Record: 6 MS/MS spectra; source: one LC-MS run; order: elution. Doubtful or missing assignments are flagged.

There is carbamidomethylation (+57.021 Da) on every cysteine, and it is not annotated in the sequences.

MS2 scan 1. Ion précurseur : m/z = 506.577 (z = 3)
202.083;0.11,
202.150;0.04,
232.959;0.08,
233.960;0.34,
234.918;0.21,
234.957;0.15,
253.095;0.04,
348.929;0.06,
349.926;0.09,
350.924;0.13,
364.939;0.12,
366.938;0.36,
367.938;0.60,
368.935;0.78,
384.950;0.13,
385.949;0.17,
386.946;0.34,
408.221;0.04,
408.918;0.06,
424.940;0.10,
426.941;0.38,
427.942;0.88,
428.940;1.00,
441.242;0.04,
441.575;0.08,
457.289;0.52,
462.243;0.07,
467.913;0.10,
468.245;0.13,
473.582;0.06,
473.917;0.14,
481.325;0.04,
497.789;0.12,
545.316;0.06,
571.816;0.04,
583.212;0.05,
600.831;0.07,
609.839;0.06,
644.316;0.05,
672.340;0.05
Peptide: SNEHDHSK[Label:2H(4)]S[Phospho]K[Label:2H(4)]EK[Label:2H(4)] (0.50); or SNEHDHS[Phospho]K[Label:2H(4)]SK[Label:2H(4)]EK[Label:2H(4)] (0.20)
Assignments under the best match: 202.083: b2, 473.917: p-H3PO4^3, 481.325: y4-H3PO4, 545.316: y9-H3PO4^2, 583.212: b5, 609.839: y10-H3PO4^2

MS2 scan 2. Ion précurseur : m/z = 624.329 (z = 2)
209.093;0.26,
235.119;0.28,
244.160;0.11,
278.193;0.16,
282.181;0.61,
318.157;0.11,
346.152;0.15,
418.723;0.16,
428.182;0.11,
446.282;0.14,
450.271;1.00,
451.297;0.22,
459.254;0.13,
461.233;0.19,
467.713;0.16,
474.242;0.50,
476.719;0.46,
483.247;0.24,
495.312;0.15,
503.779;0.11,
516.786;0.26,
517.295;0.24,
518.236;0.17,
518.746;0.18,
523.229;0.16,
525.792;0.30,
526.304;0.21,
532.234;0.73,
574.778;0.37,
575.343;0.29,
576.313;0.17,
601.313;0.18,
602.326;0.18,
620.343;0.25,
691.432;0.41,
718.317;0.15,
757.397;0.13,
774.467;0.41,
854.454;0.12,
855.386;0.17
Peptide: GGEK[Label:2H(4)]T[Phospho]PVSGSLK[Label:2H(4)] (0.85)
Calculated monoisotopic mass: 1246.6410 Da
Intensity explained: 13%
Cleavages seen: 2 of 11
Assignments: 459.254: b5-H3PO4, 495.312: y5, 575.343: p-H3PO4^2, 691.432: y7, 774.467: y8-H3PO4

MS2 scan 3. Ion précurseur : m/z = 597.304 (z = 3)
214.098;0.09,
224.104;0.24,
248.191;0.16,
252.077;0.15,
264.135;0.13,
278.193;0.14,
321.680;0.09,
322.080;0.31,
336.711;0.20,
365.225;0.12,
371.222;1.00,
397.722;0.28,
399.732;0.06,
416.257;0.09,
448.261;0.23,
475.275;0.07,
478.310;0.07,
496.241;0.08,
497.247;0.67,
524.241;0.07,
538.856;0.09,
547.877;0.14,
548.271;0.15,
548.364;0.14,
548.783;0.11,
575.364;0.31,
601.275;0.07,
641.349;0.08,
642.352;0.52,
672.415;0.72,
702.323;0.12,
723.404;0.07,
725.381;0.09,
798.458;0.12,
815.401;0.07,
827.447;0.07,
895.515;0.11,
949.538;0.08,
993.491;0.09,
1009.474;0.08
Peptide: ETDPVK[Label:2H(4)]S[Phospho]PPLPEHQK[Label:2H(4)] (0.20); or ET[Phospho]DPVK[Label:2H(4)]SPPLPEHQK[Label:2H(4)] (0.05)
Assignments under the best match: 321.680: y5^2, 416.257: y3, 475.275: y8^2, 524.241: b5-H2O, 642.352: y5, 949.538: y8

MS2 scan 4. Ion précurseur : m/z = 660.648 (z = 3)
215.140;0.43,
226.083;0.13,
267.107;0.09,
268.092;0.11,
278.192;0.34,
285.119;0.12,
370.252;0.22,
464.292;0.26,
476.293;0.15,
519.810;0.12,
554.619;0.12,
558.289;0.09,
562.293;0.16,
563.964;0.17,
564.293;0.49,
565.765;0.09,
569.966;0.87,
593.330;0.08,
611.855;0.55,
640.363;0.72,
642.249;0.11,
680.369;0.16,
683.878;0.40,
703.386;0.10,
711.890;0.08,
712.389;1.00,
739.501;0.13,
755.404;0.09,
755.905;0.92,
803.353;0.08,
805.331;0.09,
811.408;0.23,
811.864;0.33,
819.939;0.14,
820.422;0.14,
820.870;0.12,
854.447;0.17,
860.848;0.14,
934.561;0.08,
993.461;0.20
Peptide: SSS[Phospho]QSGSGPSSPDSVLR[Label:13C(6)]PR[Label:13C(6)] (0.85); or S[Phospho]SSQSGSGPSSPDSVLR[Label:13C(6)]PR[Label:13C(6)] (0.05); or SS[Phospho]SQSGSGPSSPDSVLR[Label:13C(6)]PR[Label:13C(6)] (0.05)
Calculated monoisotopic mass: 1978.9148 Da
Intensity explained: 50%
Cleavages seen: 10 of 18
Assignments under the best match: 278.192: y2, 370.252: y6^2, 476.293: y8^2, 519.810: y9^2, 611.855: y11^2, 640.363: y12^2, 683.878: y13^2, 703.386: y14-H2O^2, 712.389: y14^2, 739.501: y6, 755.905: y15^2, 819.939: y16^2, 854.447: y17-H3PO4^2, 934.561: y8-NH3

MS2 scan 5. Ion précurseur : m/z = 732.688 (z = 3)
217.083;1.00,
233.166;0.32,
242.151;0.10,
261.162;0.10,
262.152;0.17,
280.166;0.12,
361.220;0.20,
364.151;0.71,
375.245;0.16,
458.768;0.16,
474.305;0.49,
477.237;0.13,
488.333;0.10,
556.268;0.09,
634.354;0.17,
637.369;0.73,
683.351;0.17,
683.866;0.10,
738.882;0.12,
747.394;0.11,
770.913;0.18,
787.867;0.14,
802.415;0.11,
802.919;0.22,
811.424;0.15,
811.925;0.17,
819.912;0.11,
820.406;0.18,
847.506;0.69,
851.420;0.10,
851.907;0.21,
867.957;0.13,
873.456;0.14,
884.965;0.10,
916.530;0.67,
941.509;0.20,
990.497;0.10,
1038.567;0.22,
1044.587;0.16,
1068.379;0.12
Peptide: SEFIQQSSM[Oxidation]KS[Phospho]PLYLVSR (0.98)
Calculated monoisotopic mass: 2195.0334 Da
Intensity explained: 70%
Cleavages seen: 8 of 17
Assignments: 217.083: b2, 233.166: internal FI-CO, 242.151: internal IQ, 261.162: internal FI, 262.152: y2, 361.220: y3, 364.151: b3, 458.768: y8-H3PO4^2, 474.305: y4, 477.237: b4, 637.369: y5, 747.394: y13-H3PO4^2, 787.867: y13-NH3^2, 811.424: y14-H3PO4^2, 811.925: y14-H3PO4^2 isotope, 847.506: y7, 851.907: y14-NH3^2, 916.530: y8-H3PO4, 941.509: y16-H3PO4^2, 990.497: y16^2

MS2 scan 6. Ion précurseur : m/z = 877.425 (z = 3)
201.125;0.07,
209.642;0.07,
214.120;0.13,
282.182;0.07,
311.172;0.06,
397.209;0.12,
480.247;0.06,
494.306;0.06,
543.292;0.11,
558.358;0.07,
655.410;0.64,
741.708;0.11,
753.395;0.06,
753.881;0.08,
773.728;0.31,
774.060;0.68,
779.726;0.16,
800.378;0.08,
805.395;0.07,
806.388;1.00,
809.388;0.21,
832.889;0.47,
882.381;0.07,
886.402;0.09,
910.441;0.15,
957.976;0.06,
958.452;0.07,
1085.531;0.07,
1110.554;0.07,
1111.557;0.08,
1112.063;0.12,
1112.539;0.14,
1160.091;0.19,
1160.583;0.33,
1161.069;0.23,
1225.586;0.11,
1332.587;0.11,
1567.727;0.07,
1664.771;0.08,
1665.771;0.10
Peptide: NVPPGLDEYNPFSDS[Phospho]R[Label:13C(6)]TPPPGGVK[Label:2H(4)] (0.40); or NVPPGLDEYNPFSDSR[Label:13C(6)]T[Phospho]PPPGGVK[Label:2H(4)] (0.20)
Assignments under the best match: 214.120: b2, 311.172: b3, 494.306: y10-H3PO4^2, 543.292: y10^2, 558.358: y6, 655.410: y7, 806.388: y22^3, 1111.557: y21-H3PO4^2, 1112.063: y21-H3PO4^2 isotope, 1160.091: y22-H3PO4^2

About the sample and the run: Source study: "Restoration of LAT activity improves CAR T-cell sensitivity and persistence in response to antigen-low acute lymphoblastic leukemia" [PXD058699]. The sample originates from Homo sapiens. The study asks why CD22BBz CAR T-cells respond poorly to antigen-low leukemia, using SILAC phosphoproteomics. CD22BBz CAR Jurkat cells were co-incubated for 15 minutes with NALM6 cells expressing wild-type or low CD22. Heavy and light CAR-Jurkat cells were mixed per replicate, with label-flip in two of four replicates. Sample details: strain: Jurkat (CD22BBz CAR clone) co-incubated with NALM6; material: cells; time: 15 min co-incubation; extract: phosphopeptides (TiO2 and Fe-NTA enrichment); fraction: high pH fraction 11. The proteins were cleaved with trypsin. How were the spectra acquired? On Q Exactive HF-X, using HCD.